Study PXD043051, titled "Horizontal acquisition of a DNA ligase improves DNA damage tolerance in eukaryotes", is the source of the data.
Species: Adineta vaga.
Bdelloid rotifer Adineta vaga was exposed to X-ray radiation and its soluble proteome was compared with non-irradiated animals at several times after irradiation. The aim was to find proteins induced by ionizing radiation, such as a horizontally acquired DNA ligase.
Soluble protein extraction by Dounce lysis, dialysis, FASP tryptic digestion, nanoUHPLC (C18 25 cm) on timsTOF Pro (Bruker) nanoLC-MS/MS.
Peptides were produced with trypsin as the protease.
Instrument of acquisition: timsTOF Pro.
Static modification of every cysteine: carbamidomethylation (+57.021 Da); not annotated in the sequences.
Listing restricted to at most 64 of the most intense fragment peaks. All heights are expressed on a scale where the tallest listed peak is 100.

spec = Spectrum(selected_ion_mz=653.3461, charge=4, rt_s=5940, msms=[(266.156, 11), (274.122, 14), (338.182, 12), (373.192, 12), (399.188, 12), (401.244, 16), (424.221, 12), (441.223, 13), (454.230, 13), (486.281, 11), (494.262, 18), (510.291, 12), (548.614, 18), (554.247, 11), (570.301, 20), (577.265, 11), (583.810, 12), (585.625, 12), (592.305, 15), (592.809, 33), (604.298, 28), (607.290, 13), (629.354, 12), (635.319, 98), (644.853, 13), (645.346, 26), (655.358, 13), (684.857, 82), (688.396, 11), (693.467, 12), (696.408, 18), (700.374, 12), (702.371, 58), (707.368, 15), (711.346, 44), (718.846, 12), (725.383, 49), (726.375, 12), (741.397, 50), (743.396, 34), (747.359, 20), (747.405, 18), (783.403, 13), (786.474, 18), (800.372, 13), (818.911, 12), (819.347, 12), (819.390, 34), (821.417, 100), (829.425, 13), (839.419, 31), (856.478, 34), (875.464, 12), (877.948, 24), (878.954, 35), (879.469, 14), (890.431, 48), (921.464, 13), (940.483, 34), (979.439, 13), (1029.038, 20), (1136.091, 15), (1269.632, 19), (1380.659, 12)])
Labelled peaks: 821.417 is y14++, 635.319 is y11++, 684.857 is y12++, 702.371 is y6, 741.397 is y13++, 725.383 is b7-H2O, 743.396 is b7, 856.478 is b8, 940.483 is y8, 839.419 is y7, 645.346 is y5, 877.948 is y15++, 1269.632 is y11, 274.122 is IC internal, 373.192 is CLV internal, 726.375 is b7-NH3, 338.182 is y2
Call: INLDVSTLICLVSELTHGGHIYR
Posterior probability: 0.99
Other candidates: none
Modified residues: only the fixed ones | Chemical formula: C115H188N32O35S | Precursor mass error: -3.2 ppm | Explained intensity: 47% | Backbone bonds with an ion: 11 of 22 | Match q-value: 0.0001